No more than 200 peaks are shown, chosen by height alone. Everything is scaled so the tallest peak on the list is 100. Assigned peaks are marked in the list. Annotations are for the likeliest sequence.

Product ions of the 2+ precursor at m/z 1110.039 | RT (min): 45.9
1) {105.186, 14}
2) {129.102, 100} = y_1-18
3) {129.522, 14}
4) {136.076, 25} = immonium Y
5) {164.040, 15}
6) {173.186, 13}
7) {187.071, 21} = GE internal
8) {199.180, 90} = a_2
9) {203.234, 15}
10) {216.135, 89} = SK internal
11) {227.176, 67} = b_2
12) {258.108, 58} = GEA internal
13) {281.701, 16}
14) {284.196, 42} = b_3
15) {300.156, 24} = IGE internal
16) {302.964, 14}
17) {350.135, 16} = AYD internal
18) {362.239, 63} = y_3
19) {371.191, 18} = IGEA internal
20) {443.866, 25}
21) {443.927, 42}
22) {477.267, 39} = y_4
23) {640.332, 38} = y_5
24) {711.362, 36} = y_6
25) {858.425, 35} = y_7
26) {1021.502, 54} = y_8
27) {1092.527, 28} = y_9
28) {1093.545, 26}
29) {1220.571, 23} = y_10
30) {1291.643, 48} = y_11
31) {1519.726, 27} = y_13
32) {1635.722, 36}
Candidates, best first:
* IIGEATDNNAQAYFAYDSKK: confident
Monoisotopic mass: 2218.0542 Da
Backbone bonds with an ion: 12 of 19
Precursor neutral mass: 2218.063 Da

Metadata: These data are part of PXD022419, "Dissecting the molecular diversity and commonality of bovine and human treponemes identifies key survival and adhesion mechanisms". The enzyme used for digestion was trypsin. MS used: Q Exactive.